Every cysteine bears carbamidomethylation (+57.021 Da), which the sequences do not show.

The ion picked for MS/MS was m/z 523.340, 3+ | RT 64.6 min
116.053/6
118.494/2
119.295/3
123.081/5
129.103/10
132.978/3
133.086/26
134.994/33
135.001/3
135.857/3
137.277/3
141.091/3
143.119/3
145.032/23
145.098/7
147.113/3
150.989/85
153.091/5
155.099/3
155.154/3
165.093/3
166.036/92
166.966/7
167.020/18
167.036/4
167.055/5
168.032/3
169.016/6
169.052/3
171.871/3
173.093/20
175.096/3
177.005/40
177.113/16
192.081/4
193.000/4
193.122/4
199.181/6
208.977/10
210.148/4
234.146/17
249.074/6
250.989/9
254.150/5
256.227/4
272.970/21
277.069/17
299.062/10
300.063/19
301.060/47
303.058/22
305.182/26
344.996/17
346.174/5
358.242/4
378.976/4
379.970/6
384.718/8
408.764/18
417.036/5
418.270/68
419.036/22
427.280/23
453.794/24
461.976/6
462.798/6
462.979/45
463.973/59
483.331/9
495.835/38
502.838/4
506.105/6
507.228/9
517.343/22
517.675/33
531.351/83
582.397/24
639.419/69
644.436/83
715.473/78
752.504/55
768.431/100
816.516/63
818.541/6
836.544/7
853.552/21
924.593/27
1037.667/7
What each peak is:
y1-H2O	129.103
internal-TA-CO	145.098
y1	147.113
internal-TA	173.093
b3-NH3^2	177.113
y2	234.146
y3	305.182
y7^2	358.242
y8^2	408.764
y4	418.270
b8^2	427.280
b9-H2O^2	453.794
b9^2	462.798
b4	483.331
precursor-H2O^3	517.343
precursor-NH3^3	517.675
y5	531.351
b5	582.397
b6	639.419
y6	644.436
y7	715.473
b7	752.504
y8	816.516
b8	853.552
b9	924.593
b10	1037.667
ID: KLQLVGITALLLASK - probable, 90%
Modified residues: none; Elemental formula: C73H134N18O19; Bond coverage: 11 of 14; Protein's organism: Homo sapiens; Observed mass: 1566.998 Da; Order not fixed by the main ion series: K1-L4

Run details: The sample was obtained from Homo sapiens. Proteolytic enzyme: trypsin. Fragmentation mode: HCD.